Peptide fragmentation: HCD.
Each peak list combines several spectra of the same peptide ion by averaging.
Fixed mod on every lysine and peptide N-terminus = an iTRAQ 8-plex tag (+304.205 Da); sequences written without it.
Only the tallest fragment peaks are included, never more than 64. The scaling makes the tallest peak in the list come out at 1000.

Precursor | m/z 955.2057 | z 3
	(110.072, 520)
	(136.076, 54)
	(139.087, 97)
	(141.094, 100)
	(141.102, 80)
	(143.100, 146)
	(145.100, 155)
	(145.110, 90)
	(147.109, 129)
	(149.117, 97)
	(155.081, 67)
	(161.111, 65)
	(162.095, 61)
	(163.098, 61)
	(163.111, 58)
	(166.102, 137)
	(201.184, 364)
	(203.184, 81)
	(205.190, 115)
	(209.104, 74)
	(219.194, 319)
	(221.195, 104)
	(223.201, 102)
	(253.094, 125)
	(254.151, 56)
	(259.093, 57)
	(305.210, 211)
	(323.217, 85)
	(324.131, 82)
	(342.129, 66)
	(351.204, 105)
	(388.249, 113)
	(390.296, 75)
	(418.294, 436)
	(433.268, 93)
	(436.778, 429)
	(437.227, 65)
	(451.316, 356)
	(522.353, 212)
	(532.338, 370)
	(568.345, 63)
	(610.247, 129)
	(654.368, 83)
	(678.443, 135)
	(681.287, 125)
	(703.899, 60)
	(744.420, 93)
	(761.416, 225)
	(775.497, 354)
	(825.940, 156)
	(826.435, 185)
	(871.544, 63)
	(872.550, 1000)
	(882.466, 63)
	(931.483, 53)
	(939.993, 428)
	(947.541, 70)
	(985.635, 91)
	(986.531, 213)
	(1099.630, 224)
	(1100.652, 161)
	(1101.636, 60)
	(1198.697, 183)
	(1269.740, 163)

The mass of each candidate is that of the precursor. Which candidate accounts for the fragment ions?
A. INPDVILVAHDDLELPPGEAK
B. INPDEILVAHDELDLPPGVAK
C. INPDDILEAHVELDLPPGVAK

B, sequence INPDEILVAHDELDLPPGVAK.

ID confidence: 0.99
Assigned peaks: y1 (451.316), y2 (522.353), y4 (678.443), y5 (775.497), y5²⁺ (388.249), y6 (872.550), y6²⁺ (436.778), y7 (985.635), y8 (1100.652), b1 (418.294), b2 (532.338), b4 (744.420), b6 (986.531), b7 (1099.630), b8 (1198.697), b9 (1269.740), b10²⁺ (703.899), b11²⁺ (761.416), b12²⁺ (825.940), b13²⁺ (882.466), b14²⁺ (939.993), b14-NH3²⁺ (931.483), a1 (390.296), internal PG (155.081), internal AH (209.104), internal HD (253.094), internal PGV (254.151), internal AHD (324.131), internal PDE (342.129), internal PPGV (351.204), imm(H) (110.072), cleaved tag (305.210), b12²⁺+i (826.435)